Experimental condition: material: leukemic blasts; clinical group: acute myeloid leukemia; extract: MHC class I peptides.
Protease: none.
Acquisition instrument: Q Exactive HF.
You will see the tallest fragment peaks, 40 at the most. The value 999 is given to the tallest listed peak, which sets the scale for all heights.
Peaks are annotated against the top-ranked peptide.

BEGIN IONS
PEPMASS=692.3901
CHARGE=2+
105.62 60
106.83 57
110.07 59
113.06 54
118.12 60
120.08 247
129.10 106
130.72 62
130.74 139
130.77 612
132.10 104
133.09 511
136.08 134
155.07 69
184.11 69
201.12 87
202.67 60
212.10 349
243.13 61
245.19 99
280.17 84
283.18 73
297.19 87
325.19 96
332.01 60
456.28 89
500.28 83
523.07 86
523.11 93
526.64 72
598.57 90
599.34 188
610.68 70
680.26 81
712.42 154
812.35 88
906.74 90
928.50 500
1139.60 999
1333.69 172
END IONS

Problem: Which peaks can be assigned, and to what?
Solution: {"132.10": "y1", "245.19": "y2", "325.19": "int PNI", "456.28": "y4", "500.28": "b4", "599.34": "b5", "712.42": "b6", "928.50": "b8", "1139.60": "b10"}

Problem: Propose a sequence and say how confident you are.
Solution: KELEVIDTPNIL 99%

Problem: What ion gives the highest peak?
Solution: At m/z 1139.60 the ion is b10, which denotes the first 10 residues (KELEVIDTPN), charge 1+.

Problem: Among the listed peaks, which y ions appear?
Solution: y1, y2 and y4.